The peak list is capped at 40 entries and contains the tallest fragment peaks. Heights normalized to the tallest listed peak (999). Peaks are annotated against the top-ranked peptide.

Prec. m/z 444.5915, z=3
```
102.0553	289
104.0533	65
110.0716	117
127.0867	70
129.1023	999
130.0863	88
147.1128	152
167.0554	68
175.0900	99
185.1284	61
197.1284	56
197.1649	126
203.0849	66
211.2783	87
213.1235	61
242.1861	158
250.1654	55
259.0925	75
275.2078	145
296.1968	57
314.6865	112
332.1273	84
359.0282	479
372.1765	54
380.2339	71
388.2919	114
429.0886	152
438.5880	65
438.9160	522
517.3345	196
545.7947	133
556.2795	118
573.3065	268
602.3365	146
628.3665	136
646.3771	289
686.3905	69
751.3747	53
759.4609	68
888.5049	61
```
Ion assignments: {"y1": 147.1128, "y2": 275.2078, "y3": 388.2919, "y4": 517.3345, "y5": 646.3771, "y6": 759.4609, "y6++": 380.2339, "y7": 888.5049, "y9++": 545.7947, "y10++": 602.3365, "b2": 242.1861, "b5": 573.3065, "b6": 686.3905, "y1-H2O": 129.1023, "y1-NH3": 130.0863, "y4-H2O++": 250.1654, "y5-H2O": 628.3665, "y5-H2O++": 314.6865, "b3-NH3": 296.1968, "b5-NH3": 556.2795, "precursor-H2O+++": 438.5880, "precursor-NH3+++": 438.9160, "AM-CO internal": 175.0900, "IA internal": 185.1284, "AM internal": 203.0849, "EE internal": 259.0925, "AME internal": 332.1273, "EIE internal": 372.1765, "E immonium": 102.0553, "M immonium": 104.0533}
ID: KIAMEIEELKK (confidence 99%)
PTMs: none
Cleavages seen: 9 of 10
Precursor neutral mass: 1330.753 Da
Order taken from the database: A3-M4

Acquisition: In terms of species, the sample is from Bacillus subtilis subsp. subtilis str. 168. The sample: strain: 168; material: cell debris (insoluble fraction); treatment: in-cell crosslinking with DSSO; fraction: SCX 14. Enzymatic digestion was performed using trypsin. Mass spectrometer: Q Exactive HF.